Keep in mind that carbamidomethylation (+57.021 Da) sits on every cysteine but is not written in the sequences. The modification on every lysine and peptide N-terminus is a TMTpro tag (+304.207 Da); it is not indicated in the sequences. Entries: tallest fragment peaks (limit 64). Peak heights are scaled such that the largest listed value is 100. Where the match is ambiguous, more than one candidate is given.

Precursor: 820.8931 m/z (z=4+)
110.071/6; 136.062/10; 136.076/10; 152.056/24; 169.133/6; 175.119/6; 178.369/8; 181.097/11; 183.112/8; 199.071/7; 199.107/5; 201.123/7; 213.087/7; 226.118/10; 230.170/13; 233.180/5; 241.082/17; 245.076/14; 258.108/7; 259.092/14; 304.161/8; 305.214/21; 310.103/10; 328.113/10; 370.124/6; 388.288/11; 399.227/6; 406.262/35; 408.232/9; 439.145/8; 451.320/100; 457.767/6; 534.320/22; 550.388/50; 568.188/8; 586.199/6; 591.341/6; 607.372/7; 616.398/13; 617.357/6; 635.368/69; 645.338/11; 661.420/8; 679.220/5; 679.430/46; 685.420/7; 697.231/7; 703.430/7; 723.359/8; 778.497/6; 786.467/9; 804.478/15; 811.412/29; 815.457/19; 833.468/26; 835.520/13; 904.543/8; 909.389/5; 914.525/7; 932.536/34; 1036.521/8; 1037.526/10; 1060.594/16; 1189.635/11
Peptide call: TQTPTVQEES(+79.97)EEEEVDETGVEVK, probability 75%; alternatively TQTPTVQEESEEEEVDET(+79.97)GVEVK, probability 20%
Taxon: Mus musculus
Ions assigned (first sequence):
y1 451.320
y2 550.388
y3 679.430
y4 778.497
y5 835.520
b1 406.262
b2 534.320
b3 635.368
b5 833.468
b6 932.536
b7 1060.594
b8 1189.635
y3-H2O 661.420
b3-H2O 617.357
b5-H2O 815.457
b6-H2O 914.525
a3 607.372
a6 904.543
int. TP-H2O 181.097
int. TV-H2O 183.112
int. TP 199.107
int. TV 201.123
int. EE-H2O 241.082
int. DE 245.076
int. QE 258.108
int. EE 259.092
cleaved tag 305.214

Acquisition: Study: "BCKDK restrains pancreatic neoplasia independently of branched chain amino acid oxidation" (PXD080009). The analysed material came from Mus musculus. Conditions of this sample: material: pancreas tissue; extract: phosphopeptide enrichment (Fe-NTA). The proteins had been digested by trypsin. MS instrument: Orbitrap Fusion Lumos | fragmentation: HCD.